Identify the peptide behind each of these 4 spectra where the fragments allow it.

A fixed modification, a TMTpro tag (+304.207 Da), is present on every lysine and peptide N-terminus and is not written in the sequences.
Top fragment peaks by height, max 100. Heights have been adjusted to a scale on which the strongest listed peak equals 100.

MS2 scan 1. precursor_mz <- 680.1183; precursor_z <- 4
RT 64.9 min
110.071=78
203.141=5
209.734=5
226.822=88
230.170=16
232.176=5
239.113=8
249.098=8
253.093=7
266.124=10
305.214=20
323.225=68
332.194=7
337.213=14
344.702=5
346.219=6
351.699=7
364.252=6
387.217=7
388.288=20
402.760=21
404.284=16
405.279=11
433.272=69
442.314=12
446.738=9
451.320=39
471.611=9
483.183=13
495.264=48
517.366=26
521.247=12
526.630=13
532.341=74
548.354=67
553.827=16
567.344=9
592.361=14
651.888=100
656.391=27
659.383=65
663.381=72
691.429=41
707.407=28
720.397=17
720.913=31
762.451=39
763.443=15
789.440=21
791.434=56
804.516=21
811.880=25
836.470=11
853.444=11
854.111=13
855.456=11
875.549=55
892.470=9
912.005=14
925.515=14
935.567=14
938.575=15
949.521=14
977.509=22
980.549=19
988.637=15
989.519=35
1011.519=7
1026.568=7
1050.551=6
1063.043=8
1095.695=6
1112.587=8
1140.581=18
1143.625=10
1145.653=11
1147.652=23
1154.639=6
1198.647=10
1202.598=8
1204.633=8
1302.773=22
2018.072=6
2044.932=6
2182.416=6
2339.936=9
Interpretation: QWTAWYHETDPDKK
Est. probability: 0.99
Ions assigned: 451.320 is y1+ | 442.314 is y2++ | 1095.695 is y4+ | 548.354 is y4++ | 656.391 is y6++ | 720.913 is y7++ | 789.440 is y8++ | 526.630 is y8+++ | 433.272 is b1+ | 720.397 is b3+ | 791.434 is b4+ | 977.509 is b5+ | 1140.581 is b6+ | 811.880 is b10++ | 405.279 is a1+ | 763.443 is a4+ | 949.521 is a5+ | 1112.587 is a6+ | 483.183 is internal-HETD | 110.071 is Imm-H | 305.214 is tag ion

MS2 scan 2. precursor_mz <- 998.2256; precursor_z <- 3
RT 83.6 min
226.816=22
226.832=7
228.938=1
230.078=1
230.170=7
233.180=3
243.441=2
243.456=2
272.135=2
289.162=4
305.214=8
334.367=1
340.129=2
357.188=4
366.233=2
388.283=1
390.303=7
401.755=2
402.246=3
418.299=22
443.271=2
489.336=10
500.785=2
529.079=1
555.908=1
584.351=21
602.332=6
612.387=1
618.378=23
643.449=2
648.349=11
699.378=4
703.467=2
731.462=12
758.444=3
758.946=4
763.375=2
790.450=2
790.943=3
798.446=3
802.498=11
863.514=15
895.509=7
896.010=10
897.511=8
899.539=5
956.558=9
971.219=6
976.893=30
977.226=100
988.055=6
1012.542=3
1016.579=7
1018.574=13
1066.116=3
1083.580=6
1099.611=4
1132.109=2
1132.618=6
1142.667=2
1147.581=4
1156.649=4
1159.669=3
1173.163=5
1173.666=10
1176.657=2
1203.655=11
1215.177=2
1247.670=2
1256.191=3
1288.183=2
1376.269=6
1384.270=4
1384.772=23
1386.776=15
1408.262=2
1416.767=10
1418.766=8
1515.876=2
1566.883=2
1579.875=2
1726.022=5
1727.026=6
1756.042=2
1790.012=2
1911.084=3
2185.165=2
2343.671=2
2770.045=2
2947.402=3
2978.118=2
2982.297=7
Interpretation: IAEIATDNAPIKADVVDM[+15.9949]VINR
Est. probability: 0.99
Ions assigned: 289.162 is y2+ | 402.246 is y3+ | 648.349 is y5+ | 763.375 is y6+ | 1147.581 is y10+ | 1579.875 is y11+ | 790.450 is y11++ | 1790.012 is y13+ | 895.509 is y13++ | 988.055 is y15++ | 1288.183 is y21++ | 418.299 is b1+ | 489.336 is b2+ | 618.378 is b3+ | 731.462 is b4+ | 802.498 is b5+ | 1018.574 is b7+ | 1132.618 is b8+ | 1203.655 is b9+ | 1016.579 is b14++ | 1066.116 is b15++ | 1173.163 is b17++ | 272.135 is y2-NH3+ | 584.351 is y5-CH4SO+ | 699.378 is y6-CH4SO+ | 798.446 is y7-CH4SO+ | 897.511 is y8-CH4SO+ | 1012.542 is y9-CH4SO+ | 1083.580 is y10-CH4SO+ | 1515.876 is y11-CH4SO+ | 758.444 is y11-CH4SO++ | 1726.022 is y13-CH4SO+ | 863.514 is y13-CH4SO++ | 1256.191 is y21-CH4SO++ | 390.303 is a1+ | 703.467 is a4+ | 976.893 is p-CH4SO+++ | 643.449 is internal-PIK | 305.214 is tag ion | 758.946 is y11-CH4SO++ isotope | 896.010 is y13++ isotope | 977.226 is p-CH4SO+++ isotope | 1173.666 is b17++ isotope | 1727.026 is y13-CH4SO+ isotope

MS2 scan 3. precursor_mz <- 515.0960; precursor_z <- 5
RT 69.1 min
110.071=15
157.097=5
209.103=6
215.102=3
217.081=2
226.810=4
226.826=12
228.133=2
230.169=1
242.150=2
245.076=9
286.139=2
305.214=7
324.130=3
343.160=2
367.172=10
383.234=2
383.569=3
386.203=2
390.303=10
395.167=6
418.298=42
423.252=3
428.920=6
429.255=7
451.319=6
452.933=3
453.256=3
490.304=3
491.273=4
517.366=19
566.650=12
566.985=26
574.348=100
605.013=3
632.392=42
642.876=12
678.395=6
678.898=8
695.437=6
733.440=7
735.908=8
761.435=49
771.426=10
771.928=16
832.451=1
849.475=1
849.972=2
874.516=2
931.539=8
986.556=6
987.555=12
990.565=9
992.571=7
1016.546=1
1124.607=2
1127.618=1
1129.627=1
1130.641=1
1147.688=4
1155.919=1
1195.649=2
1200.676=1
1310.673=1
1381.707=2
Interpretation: IVDELGVADAHPAGARPFK
Est. probability: 0.99
Ions assigned: 451.319 is y1+ | 695.437 is y3+ | 490.304 is y6++ | 1147.688 is y8+ | 574.348 is y8++ | 383.234 is y8+++ | 642.876 is y9++ | 428.920 is y9+++ | 678.395 is y10++ | 735.908 is y11++ | 771.426 is y12++ | 849.475 is y14++ | 566.650 is y14+++ | 418.298 is b1+ | 517.366 is b2+ | 632.392 is b3+ | 761.435 is b4+ | 874.516 is b5+ | 931.539 is b6+ | 390.303 is a1+ | 733.440 is a4+ | 157.097 is internal-GV | 209.103 is internal-AH | 215.102 is internal-VD | 217.081 is internal-DE-CO | 228.133 is internal-GVA | 245.076 is internal-DE | 286.139 is internal-VAD | 324.130 is internal-DAH | 343.160 is internal-GVAD | 395.167 is internal-ADAH | 453.256 is internal-PAGAR | 110.071 is Imm-H | 305.214 is tag ion | 383.569 is y8+++ isotope | 429.255 is y9+++ isotope | 678.898 is y10++ isotope | 771.928 is y12++ isotope | 849.972 is y14++ isotope

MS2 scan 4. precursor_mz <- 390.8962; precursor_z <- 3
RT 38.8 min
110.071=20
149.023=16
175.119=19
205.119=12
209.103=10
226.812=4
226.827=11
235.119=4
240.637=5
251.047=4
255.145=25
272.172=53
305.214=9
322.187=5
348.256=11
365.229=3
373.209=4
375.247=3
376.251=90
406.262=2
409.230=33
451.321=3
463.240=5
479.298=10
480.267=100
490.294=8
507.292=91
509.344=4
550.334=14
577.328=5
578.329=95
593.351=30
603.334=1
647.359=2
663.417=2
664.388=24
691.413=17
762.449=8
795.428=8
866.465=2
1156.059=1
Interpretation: AMAIAHPR
Est. probability: 0.50
Close rivals: AMALAHPR 0.50
The sequence fits with Ile and with Leu.
Ions assigned (best match): 175.119 is y1+ | 272.172 is y2+ | 409.230 is y3+ | 205.119 is y3++ | 480.267 is y4+ | 240.637 is y4++ | 593.351 is y5+ | 664.388 is y6+ | 795.428 is y7+ | 376.251 is b1+ | 507.292 is b2+ | 578.329 is b3+ | 691.413 is b4+ | 762.449 is b5+ | 255.145 is y2-NH3+ | 463.240 is y4-NH3+ | 647.359 is y6-NH3+ | 348.256 is a1+ | 479.298 is a2+ | 550.334 is a3+ | 663.417 is a4+ | 209.103 is internal-AH | 235.119 is internal-HP | 322.187 is internal-IAH | 110.071 is Imm-H | 305.214 is tag ion

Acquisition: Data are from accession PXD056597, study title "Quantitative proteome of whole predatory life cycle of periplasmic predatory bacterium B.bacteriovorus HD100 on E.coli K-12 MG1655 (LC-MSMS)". The sample derives from Bdellovibrio bacteriovorus HD100. The proteins were cleaved with trypsin. Instrument for these spectra: Orbitrap Fusion Lumos.